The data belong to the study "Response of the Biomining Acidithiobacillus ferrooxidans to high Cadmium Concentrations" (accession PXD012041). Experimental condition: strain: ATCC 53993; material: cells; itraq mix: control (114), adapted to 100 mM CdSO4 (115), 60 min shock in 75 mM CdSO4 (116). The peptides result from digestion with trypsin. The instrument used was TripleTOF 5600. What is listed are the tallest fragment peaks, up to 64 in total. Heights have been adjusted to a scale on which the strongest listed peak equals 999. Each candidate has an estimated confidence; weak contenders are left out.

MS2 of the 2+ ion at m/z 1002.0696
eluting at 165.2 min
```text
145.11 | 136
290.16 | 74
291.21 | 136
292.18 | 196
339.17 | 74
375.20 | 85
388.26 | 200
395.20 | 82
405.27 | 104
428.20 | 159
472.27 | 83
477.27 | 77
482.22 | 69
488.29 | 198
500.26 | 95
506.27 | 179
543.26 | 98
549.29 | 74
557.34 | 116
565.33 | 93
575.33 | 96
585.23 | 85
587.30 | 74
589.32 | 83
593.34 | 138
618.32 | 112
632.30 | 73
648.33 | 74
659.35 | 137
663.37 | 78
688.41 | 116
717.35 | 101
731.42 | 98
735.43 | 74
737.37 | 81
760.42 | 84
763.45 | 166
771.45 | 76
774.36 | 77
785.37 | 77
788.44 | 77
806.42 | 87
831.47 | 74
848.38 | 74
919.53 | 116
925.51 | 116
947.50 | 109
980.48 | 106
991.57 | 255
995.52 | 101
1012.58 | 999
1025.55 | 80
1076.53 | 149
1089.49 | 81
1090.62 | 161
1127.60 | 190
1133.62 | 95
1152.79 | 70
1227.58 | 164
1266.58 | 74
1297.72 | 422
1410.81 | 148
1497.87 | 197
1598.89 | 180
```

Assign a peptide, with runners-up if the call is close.
[+144.1021]-FLTSLGIDPALLGSAVER, 99%

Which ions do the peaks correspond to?
ion	m/z
b(1)+	292.18
b(2)+	405.27
b(3)-H2O+	488.29
b(4)-H2O+	575.33
b(4)+	593.34
y(6)+	618.32
b(5)-H2O+	688.41
y(7)+	731.42
b(6)+	763.45
b(8)+	991.57
y(10)+	1012.58
y(11)+	1127.60
y(13)+	1297.72
y(14)+	1410.81
y(15)+	1497.87
y(16)+	1598.89